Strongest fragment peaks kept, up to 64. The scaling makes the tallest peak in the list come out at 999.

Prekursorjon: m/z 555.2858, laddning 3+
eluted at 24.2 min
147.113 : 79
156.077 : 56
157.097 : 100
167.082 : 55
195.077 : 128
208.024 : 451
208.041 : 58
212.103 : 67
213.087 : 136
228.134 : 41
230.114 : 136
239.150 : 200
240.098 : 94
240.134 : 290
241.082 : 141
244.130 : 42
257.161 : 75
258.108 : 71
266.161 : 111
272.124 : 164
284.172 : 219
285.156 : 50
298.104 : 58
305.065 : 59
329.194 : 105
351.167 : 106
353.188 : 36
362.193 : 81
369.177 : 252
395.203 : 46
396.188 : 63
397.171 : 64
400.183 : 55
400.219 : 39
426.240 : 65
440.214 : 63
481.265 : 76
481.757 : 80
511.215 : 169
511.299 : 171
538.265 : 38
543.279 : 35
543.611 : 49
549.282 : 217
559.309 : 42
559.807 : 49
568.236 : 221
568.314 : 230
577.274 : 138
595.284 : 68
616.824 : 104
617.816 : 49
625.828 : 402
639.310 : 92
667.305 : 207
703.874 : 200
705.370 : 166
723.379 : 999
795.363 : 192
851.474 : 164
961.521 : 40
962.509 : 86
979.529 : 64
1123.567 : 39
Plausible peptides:
1. QEGVDGVQKPDVQHK: 0.99
Molecular formula: C70H114N22O25 | Intensity explained: 72% | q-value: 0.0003 | Source protein: Alpha-1B-glycoprotein (A1bg, Q19LI2) | Residues: 166-180
Fragment matches:
147.113 : 79 "y1"
156.077 : 56 "?"
157.097 : 100 "internal-GV"
167.082 : 55 "?"
195.077 : 128 "?"
208.024 : 451 "?"
208.041 : 58 "?"
212.103 : 67 "?"
213.087 : 136 "internal-PD"
228.134 : 41 "internal-VQ"
230.114 : 136 "a2"
239.150 : 200 "?"
240.098 : 94 "b2-H2O"
240.134 : 290 "?"
241.082 : 141 "b2-NH3"
244.130 : 42 "?"
257.161 : 75 "internal-QK"
258.108 : 71 "b2"
266.161 : 111 "y2-H2O"
272.124 : 164 "internal-GVD"
284.172 : 219 "y2"
285.156 : 50 "internal-GVQ"
298.104 : 58 "b3-NH3"
305.065 : 59 "?"
329.194 : 105 "?"
351.167 : 106 "?"
353.188 : 36 "y6-H2O^2"
362.193 : 81 "y6^2"
369.177 : 252 "?"
395.203 : 46 "y3-NH3"
396.188 : 63 "b4-H2O"
397.171 : 64 "b4-NH3"
400.183 : 55 "internal-DGVQ"
400.219 : 39 "?"
426.240 : 65 "y7^2"
440.214 : 63 "internal-PDVQ"
481.265 : 76 "y8-H2O^2"
481.757 : 80 "y8-NH3^2"
511.215 : 169 "b5-H2O"
511.299 : 171 "y4"
538.265 : 38 "?"
543.279 : 35 "?"
543.611 : 49 "?"
549.282 : 217 "precursor-H2O^3"
559.309 : 42 "y10-H2O^2"
559.807 : 49 "y10-NH3^2"
568.236 : 221 "b6-H2O"
568.314 : 230 "y10^2"
577.274 : 138 "b11^2"
595.284 : 68 "?"
616.824 : 104 "y11-H2O^2"
617.816 : 49 "?"
625.828 : 402 "y11^2"
639.310 : 92 "?"
667.305 : 207 "b7-H2O"
703.874 : 200 "y13^2"
705.370 : 166 "y6-H2O"
723.379 : 999 "y6"
795.363 : 192 "b8-H2O"
851.474 : 164 "y7"
961.521 : 40 "y8-H2O"
962.509 : 86 "y8-NH3"
979.529 : 64 "y8"
1123.567 : 39 "?"

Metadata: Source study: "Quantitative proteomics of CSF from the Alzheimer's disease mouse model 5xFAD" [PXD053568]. The sample originates from Mus musculus. Sample conditions: material: cerebrospinal fluid. Proteolytic enzyme: trypsin. The fragmentation method was HCD, and the measurements were made on Q Exactive HF.